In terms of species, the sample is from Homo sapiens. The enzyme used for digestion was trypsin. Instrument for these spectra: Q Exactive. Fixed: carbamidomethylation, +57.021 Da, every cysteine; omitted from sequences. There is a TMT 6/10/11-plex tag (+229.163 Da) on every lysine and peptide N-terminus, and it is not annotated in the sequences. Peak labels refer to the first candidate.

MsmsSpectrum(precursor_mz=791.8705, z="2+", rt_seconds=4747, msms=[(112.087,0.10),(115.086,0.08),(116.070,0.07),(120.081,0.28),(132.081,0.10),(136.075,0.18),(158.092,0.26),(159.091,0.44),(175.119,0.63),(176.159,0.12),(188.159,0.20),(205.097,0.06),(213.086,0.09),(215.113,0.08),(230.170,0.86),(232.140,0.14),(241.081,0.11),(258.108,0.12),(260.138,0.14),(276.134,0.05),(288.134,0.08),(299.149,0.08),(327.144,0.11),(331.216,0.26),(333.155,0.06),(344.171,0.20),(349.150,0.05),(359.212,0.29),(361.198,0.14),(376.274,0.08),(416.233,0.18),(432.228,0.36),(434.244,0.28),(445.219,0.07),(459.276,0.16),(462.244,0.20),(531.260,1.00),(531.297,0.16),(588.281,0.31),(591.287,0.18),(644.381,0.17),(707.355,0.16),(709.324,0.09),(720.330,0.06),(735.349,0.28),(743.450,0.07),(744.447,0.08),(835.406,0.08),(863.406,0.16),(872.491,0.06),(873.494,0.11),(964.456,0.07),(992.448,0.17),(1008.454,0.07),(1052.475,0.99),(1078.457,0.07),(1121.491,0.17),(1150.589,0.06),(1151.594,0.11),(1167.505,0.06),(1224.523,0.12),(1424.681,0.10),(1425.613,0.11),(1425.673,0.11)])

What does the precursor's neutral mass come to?
In daltons, 1581.726, from (m/z − 1.00728) × 2.

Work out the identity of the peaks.
175.119 y1 +R, 361.198 y2 +W, 462.244 y3 +T, 591.287 y4 +E, 720.330 y5 +E, 1052.475 y8 +GFQ, 1167.505 y9 +N(+0.98), 1224.523 y10 +G, 359.212 b1 +E, 416.233 b2 +G, 531.260 b3 +N(+0.98), 588.281 b4 +G, 735.349 b5 +F, 863.406 b6 +Q, 992.448 b7 +E, 1121.491 b8 +E, 158.092 y1-NH3, 344.171 y2-NH3, 445.219 y3-NH3, 331.216 a1, 707.355 a5, 964.456 a7, 205.097 int(GF), 258.108 int(QE), 260.138 int(TW-CO), 276.134 int(FQ), 288.134 int(TW), 333.155 int(GFQ), 112.087 imm. R-NH3, 120.081 imm. F, 159.091 imm. W, 230.170 tag ion

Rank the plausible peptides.
EGN(+0.98)GFQEETWR (near certain)

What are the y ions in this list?
y1, y2, y3, y4, y5, y8, y9 and y10.